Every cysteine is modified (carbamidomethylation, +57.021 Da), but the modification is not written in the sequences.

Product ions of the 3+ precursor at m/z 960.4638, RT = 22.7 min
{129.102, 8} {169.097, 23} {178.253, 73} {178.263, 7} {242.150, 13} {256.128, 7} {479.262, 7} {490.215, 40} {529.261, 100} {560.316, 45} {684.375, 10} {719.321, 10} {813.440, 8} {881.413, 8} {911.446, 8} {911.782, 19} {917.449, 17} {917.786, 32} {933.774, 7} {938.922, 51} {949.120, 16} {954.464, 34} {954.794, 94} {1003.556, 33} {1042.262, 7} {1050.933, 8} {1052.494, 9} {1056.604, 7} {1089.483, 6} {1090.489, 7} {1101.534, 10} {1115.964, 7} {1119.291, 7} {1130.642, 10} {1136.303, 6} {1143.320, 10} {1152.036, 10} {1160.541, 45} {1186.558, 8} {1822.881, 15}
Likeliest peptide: SSRGGVRGGQDQFNWEDVKTDKQRE, 90%
Monoisotopic mass: 2878.3706 Da
Mass error: -0.4 ppm
Share of listed intensity explained: 53%
Backbone bonds with an ion: 5 of 24
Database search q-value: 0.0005
Specificity: one end was not made by the enzyme
Explained peaks:
- 529.26: b11^2+
- 560.32: y4
- 881.41: b16^2+
- 938.92: b17^2+
- 954.46: precursor-18^3+
- 954.79: precursor-17^3+
- 1003.56: y8
- 1052.49: b19^2+
- 1152.04: b21-17^2+
- 1160.54: b21^2+
- 1822.88: y14

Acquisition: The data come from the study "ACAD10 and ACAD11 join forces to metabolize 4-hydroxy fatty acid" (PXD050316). The sample under study is from Homo sapiens. Experimental condition: material: cell lysate affinity pull-down; extract: anti-HA pull-down. For digestion, Glu-C was used. Note that the data were acquired on Orbitrap Fusion Lumos with HCD fragmentation.